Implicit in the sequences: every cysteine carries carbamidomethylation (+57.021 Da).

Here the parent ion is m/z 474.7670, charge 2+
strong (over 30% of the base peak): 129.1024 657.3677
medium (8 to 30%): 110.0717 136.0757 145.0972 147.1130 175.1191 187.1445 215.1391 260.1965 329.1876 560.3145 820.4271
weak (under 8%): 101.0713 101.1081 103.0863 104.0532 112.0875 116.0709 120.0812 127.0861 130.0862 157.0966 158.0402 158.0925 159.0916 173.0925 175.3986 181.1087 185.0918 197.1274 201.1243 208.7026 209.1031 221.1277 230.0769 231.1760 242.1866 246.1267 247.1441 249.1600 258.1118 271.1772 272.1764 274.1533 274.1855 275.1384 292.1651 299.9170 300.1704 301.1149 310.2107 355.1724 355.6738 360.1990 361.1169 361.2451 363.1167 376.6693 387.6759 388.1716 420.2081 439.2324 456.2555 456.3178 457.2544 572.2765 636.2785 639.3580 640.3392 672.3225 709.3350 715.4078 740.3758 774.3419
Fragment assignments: {"175.1191": "y1 +R", "360.1990": "y3 +AN", "560.3145": "y5 +SL", "657.3677": "y6 +P", "329.1876": "y6 2+", "820.4271": "y7 +Y", "292.1651": "b2 +KY", "158.0925": "y1-NH3", "456.2555": "y4-NH3", "639.3580": "y6-H2O", "640.3392": "y6-NH3", "274.1533": "b2-H2O", "275.1384": "b2-NH3", "101.1081": "a1", "112.0875": "Imm-R-NH3", "136.0757": "Imm-Y"}
Top candidate: KYPSLANR, confident, 99%
Mods: none | Formula: C42H69N13O12 | Calculated monoisotopic mass: 947.5189 Da | Mass error: +0.6 ppm | Cleavages seen: 5 of 7 | Protein match: Dynamin-1-like protein (DNM1L, O00429) | Residues: 272-279 | Taxon: Homo sapiens | Observed mass: 947.519 Da

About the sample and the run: The sample comes from Homo sapiens. Experimental condition: run type: fraction series; material: kidney cortex biopsy, pooled; fraction: gel slice 10. Digestion: trypsin. MS used: Q Exactive HF.